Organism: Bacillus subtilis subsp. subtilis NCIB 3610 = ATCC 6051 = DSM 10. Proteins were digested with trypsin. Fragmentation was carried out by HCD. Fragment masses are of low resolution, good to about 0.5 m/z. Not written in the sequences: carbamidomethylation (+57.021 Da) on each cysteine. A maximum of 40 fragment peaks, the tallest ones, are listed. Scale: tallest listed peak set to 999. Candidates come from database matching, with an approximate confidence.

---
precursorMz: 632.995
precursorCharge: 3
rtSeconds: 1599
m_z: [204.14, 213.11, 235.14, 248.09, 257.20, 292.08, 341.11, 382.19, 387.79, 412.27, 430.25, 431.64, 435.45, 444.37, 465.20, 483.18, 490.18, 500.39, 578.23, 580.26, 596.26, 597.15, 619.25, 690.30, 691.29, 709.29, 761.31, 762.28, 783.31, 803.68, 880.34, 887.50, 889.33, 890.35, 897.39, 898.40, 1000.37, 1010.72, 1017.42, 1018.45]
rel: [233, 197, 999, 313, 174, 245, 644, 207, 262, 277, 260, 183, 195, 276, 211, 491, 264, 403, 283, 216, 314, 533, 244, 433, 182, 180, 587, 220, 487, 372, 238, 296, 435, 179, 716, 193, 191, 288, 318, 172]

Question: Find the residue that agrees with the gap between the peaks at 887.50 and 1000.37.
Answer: Peak-to-peak difference 112.87; matches leucine or isoleucine (L/I), residue mass 113.08.

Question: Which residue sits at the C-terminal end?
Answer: K = lysine.

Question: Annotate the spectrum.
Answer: 204.14 [y2], 341.11 [y3], 412.27 [y4], 483.18 [y5], 597.15 [y6], 783.31 [y8], 897.39 [y9], 803.68 [y15 2+], 292.08 [b2], 387.79 [b6 2+], 887.50 [b7], 444.37 [b7 2+], 1000.37 [b8], 465.20 [y5-H2O], 580.26 [y6-NH3], 709.29 [y7-NH3], 880.34 [y9-NH3], 898.40 [y9 isotope]

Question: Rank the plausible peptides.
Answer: YKPHFTIINGENAAHGK (99%)

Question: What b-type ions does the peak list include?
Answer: b2, b6, b7 and b8.

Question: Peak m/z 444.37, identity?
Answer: That peak, m/z 444.37, is b7 2+: the first 7 residues (YKPHFTI), charge 2+.